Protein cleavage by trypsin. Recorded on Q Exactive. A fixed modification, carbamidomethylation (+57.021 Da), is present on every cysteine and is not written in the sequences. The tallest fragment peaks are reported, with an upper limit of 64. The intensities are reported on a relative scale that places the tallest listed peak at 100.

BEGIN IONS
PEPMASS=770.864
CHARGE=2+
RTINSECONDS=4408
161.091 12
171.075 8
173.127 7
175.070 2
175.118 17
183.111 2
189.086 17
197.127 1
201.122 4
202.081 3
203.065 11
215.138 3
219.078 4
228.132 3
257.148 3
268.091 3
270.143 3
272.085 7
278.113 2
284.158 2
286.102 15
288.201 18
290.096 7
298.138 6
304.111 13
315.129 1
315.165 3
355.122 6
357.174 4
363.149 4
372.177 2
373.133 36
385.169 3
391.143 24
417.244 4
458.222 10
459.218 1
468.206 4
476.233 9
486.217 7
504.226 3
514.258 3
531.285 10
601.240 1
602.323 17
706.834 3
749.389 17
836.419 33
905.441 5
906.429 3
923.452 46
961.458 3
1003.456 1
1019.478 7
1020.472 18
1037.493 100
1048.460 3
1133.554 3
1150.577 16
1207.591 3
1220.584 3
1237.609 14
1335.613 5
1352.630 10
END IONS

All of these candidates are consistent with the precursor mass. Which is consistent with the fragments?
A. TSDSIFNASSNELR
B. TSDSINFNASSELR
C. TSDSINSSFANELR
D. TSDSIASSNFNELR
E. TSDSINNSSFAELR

C. Ion matches (b and y): 12 for A, 12 for B, 16 for C, 12 for D and 12 for E.

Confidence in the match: near certain, 99%
Peak assignments:
161.091: a2
171.075: b2-H2O
173.127: int. SI-CO
175.070: int. SS
175.118: y1
183.111: int. SI-H2O
189.086: b2
201.122: int. SI
202.081: int. NS
203.065: int. SD
228.132: int. IN
272.085: int. SDS-H2O
286.102: b3-H2O
288.201: y2
290.096: int. SDS
304.111: b3
315.129: int. ANE
315.165: int. SIN
357.174: int. NEL
363.149: a4
373.133: b4-H2O
391.143: b4
417.244: y3
476.233: a5
486.217: b5-H2O
504.226: b5
514.258: y4-NH3
531.285: y4
601.240: b6-NH3
602.323: y5
749.389: y6
836.419: y7
905.441: y8-H2O
906.429: y8-NH3
923.452: y8
1019.478: y9-H2O
1020.472: y9-NH3
1037.493: y9
1133.554: y10-NH3
1150.577: y10
1220.584: y11-NH3
1237.609: y11
1335.613: y12-NH3
1352.630: y12